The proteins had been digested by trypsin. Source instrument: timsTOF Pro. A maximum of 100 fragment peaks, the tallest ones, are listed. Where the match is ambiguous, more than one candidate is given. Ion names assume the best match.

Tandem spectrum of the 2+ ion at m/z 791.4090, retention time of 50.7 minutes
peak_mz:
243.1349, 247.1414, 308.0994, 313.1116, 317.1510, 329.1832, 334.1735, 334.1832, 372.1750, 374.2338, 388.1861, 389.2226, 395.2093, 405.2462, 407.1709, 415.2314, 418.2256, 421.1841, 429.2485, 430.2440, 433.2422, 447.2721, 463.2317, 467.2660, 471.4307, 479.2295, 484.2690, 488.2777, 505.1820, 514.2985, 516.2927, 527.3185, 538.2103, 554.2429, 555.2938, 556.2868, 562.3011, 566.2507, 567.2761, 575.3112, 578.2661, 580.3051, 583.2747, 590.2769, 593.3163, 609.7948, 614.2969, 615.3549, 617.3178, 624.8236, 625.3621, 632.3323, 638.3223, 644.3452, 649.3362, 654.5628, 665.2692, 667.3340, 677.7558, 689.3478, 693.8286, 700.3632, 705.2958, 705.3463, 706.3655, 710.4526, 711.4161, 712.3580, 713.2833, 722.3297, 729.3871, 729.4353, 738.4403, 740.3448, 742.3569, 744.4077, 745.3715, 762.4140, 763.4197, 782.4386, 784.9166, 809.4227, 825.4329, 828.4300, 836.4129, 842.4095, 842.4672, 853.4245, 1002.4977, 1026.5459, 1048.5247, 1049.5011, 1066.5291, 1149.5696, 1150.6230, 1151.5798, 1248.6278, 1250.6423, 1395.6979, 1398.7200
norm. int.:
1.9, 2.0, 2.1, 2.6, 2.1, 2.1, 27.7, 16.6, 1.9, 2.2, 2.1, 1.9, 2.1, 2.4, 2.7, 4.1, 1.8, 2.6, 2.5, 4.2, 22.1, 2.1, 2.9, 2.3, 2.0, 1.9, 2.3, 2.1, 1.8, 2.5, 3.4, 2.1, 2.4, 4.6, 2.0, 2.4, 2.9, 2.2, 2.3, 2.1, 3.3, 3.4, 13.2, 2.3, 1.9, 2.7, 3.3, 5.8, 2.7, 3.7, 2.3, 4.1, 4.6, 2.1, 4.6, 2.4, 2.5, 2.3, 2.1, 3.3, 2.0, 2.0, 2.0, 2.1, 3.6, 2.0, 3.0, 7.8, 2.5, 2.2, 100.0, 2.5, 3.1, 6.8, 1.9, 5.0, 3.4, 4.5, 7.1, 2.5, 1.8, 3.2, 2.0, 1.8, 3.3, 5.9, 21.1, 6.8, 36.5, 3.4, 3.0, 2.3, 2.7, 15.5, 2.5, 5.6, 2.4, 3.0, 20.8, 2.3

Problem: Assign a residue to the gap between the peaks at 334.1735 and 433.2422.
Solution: The residue mass of valine (V) is 99.0684, which matches the gap of 99.0687.

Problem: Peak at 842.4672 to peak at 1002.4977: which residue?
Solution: A difference of 160.0305 is observed; it matches cysteine (C) with carbamidomethylation, residue mass 160.0306.

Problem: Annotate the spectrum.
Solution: 374.2338 y_4 | 488.2777 y_5 +N | 575.3112 y_6 +S | 632.3323 y_7 +G | 729.3871 y_8 +P | 842.4672 y_9 +L | 1002.4977 y_10 +C(cam) | 1149.5696 y_11 +F | 1248.6278 y_12 +V | 624.8236 y_12^2+ | 1395.6979 y_13 +F | 334.1735 b_3 +SVF | 433.2422 b_4 +V | 580.3051 b_5 +F | 740.3448 b_6 +C(cam) | 853.4245 b_7 +L | 712.3580 y_8-NH3 | 825.4329 y_9-NH3 | 689.3478 y_13-H2O^2+ | 415.2314 b_4-H2O | 562.3011 b_5-H2O | 722.3297 b_6-H2O | 405.2462 a_4 | 247.1414 internal-VF | 407.1709 internal-VFC(cam) | 554.2429 internal-FVFC(cam)

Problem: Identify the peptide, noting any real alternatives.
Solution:
  SVFVFC(cam)LPGSNGAVK (99%)

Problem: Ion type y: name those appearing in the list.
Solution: y4, y5, y6, y7, y8, y9, y10, y11, y12 and y13.

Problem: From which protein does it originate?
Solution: Molybdenum cofactor biosynthesis protein B (moaB, A0A0H3C3L0), residues 139 to 153.

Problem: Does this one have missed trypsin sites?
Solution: No, none.